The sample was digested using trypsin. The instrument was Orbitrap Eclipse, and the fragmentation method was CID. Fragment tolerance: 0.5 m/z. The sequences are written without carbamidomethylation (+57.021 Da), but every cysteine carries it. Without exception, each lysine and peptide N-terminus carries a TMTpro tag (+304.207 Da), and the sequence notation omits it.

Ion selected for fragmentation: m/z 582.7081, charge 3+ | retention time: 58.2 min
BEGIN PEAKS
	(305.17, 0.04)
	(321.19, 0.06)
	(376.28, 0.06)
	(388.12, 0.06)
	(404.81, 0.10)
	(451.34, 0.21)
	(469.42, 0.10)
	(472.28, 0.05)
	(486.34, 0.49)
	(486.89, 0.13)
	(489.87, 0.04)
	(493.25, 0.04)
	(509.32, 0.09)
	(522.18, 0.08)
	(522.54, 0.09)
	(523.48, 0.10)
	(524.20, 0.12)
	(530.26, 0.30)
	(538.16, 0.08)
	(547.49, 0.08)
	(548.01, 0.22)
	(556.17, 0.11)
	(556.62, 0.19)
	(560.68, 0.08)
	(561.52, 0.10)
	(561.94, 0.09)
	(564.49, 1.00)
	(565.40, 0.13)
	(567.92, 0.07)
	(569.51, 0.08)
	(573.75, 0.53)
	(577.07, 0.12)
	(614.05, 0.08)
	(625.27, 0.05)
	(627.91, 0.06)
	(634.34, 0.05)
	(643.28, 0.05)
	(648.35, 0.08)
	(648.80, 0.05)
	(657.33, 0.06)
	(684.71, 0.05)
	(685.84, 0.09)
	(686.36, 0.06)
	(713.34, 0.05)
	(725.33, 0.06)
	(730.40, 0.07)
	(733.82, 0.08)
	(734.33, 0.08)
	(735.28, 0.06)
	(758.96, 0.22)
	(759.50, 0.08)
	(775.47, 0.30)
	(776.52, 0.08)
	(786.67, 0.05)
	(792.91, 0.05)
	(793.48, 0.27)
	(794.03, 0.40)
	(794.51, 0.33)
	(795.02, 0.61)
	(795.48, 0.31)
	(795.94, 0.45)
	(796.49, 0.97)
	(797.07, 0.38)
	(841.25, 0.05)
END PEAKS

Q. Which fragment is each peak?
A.
451.34	y1 +K
564.49	y2 +I
775.47	y4 +PN
685.84	y6²⁺ +KY
376.28	b1 +A
404.81	b2²⁺ +K
486.34	b3²⁺ +Y
547.49	y2-NH3
577.07	p-H2O³⁺
565.40	y2 13C
776.52	y4 13C

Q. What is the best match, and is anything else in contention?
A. AKYPNIK
P(correct): 98%

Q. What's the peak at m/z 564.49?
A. The peak at m/z 564.49 belongs to y2, i.e. the last 2 residues (IK), charge 1+.

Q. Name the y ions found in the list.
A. y1, y2, y4 and y6.

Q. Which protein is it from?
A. chitinase (KY5_5494c, A0A291QFX2), residues 342 to 348.